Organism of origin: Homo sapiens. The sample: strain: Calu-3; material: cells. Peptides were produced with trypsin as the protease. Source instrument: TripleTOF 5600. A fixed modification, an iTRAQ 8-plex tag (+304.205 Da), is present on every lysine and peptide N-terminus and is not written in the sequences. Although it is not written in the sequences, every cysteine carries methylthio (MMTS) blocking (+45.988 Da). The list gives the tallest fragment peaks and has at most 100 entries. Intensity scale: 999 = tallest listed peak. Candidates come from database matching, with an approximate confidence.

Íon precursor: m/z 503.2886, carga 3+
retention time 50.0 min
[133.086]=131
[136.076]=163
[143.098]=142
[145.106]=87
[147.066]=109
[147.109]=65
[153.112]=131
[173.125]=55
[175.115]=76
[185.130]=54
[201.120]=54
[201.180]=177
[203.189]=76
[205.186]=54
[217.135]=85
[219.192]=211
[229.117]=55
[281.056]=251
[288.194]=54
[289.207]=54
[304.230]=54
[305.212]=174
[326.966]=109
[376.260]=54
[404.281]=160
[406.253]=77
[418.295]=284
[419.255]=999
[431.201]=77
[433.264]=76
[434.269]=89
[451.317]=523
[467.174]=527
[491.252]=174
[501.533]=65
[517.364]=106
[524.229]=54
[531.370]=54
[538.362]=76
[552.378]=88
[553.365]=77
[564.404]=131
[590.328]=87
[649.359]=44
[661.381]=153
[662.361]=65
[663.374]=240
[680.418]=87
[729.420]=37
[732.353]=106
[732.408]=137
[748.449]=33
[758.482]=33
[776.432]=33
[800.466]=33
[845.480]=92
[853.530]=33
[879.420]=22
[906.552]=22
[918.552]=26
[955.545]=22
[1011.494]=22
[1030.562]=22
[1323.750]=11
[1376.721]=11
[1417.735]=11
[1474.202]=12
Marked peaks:
y4 491.25
y5 590.33
y7 732.41
y8 845.48
b1 419.26
b3 663.37
b6 918.55
cleaved tag 305.21
Call: NPFLAAVTTNR
How sure: confident, 98%
Mods: only the fixed ones; Chemical formula: C60[13C]7H110N19[15N]O19; Mass error: -1.4 ppm; Share of listed intensity explained: 26%; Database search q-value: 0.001; Measured neutral mass: 1506.844 Da; Residues whose order the peaks leave open: P2-F3, T8-R11